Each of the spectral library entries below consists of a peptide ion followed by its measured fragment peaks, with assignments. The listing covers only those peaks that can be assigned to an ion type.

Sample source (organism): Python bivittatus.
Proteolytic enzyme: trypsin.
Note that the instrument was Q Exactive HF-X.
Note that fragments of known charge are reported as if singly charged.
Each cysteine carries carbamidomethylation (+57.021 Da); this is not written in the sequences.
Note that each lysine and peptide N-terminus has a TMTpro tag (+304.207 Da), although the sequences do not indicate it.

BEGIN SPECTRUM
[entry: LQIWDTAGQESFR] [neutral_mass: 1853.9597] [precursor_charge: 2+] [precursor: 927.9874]
Ion m/z & intensity & Ion \\
120.08 & 14 & imm F \\
158.09 & 14 & y1-NH3 \\
159.09 & 10 & imm W \\
175.12 & 74 & y1 \\
305.16 & 17 & y2-NH3 \\
322.19 & 14 & y2 \\
390.30 & 79 & a1 \\
392.19 & 11 & y3-NH3 \\
409.22 & 68 & y3 \\
418.30 & 185 & b1 \\
518.36 & 17 & a2 \\
538.26 & 10 & y4 \\
546.36 & 156 & b2 \\
631.45 & 29 & a3 \\
659.44 & 121 & b3 \\
723.34 & 36 & y6 \\
794.38 & 38 & y7 \\
845.52 & 36 & b4 \\
877.42 & 12 & y8-H2O \\
878.40 & 12 & y8-NH3 \\
895.43 & 389 & y8 \\
918.98 & 25 & parent-H2O 2+ \\
960.55 & 112 & b5 \\
993.43 & 13 & y9-NH3 \\
1010.45 & 84 & y9 \\
1061.60 & 37 & b6 \\
1132.63 & 25 & b7 \\
1179.51 & 11 & y10-NH3 \\
1189.65 & 15 & b8 \\
1196.53 & 159 & y10 \\
1309.62 & 110 & y11 \\
1317.72 & 12 & b9 \\
1419.66 & 16 & y12-H2O \\
1420.65 & 56 & y12-NH3 \\
1437.68 & 134 & y12 \\
1446.76 & 15 & b10 \\
1854.97 & 1000 & parent \\
END SPECTRUM
Match confidence: 99%

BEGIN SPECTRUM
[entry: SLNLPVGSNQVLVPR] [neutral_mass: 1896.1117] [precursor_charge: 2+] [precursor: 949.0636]
Ion m/z & intensity & Ion \\
175.12 & 39 & y1 \\
255.15 & 37 & y2-NH3 \\
272.17 & 105 & y2 \\
305.21 & 61 & cleaved tag \\
364.25 & 21 & a1 \\
371.24 & 32 & y3 \\
392.25 & 111 & b1 \\
477.34 & 17 & a2 \\
484.32 & 25 & y4 \\
487.32 & 13 & b2-H2O \\
505.33 & 54 & b2 \\
583.28 & 16 & int PVGSNQ \\
583.39 & 14 & y5 \\
619.37 & 255 & b3 \\
704.46 & 79 & a4 \\
711.45 & 15 & y6 \\
732.46 & 238 & b4 \\
825.50 & 20 & y7 \\
912.52 & 21 & y8 \\
928.58 & 47 & b6 \\
940.06 & 14 & parent-H2O 2+ \\
969.55 & 64 & y9 \\
985.60 & 14 & b7 \\
1068.62 & 25 & y10 \\
1165.67 & 480 & y11 \\
1278.75 & 88 & y12 \\
1314.73 & 67 & b10 \\
1375.77 & 12 & y13-NH3 \\
1392.80 & 93 & y13 \\
1413.80 & 39 & b11 \\
1505.88 & 71 & y14 \\
1526.89 & 14 & b12 \\
1625.96 & 18 & b13 \\
1897.12 & 1000 & parent \\
END SPECTRUM
Match confidence: 99%

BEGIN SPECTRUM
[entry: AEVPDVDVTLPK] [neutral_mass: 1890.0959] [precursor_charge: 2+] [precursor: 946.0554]
Ion m/z & intensity & Ion \\
213.09 & 20 & int PD \\
305.21 & 74 & cleaved tag \\
312.16 & 29 & int VPD \\
348.26 & 34 & a1 \\
376.25 & 135 & b1 \\
411.22 & 11 & int VPDV \\
427.18 & 95 & int PDVD \\
451.32 & 77 & y1 \\
477.30 & 41 & a2 \\
505.29 & 469 & b2 \\
526.25 & 36 & int PDVDV \\
548.37 & 1000 & y2 \\
576.37 & 122 & a3 \\
604.36 & 582 & b3 \\
627.30 & 24 & int PDVDVT \\
661.46 & 112 & y3 \\
762.51 & 98 & y4 \\
816.44 & 147 & b5 \\
861.57 & 74 & y5 \\
915.51 & 68 & b6 \\
976.60 & 35 & y6 \\
1030.54 & 173 & b7 \\
1075.67 & 31 & y7 \\
1129.61 & 90 & b8 \\
1212.64 & 69 & b9-H2O \\
1230.65 & 107 & b9 \\
1269.74 & 10 & y9-H2O \\
1287.75 & 125 & y9 \\
1315.74 & 14 & a10 \\
1325.73 & 59 & b10-H2O \\
1343.74 & 73 & b10 \\
1386.82 & 15 & y10 \\
1891.10 & 247 & parent \\
END SPECTRUM
Match confidence: 99%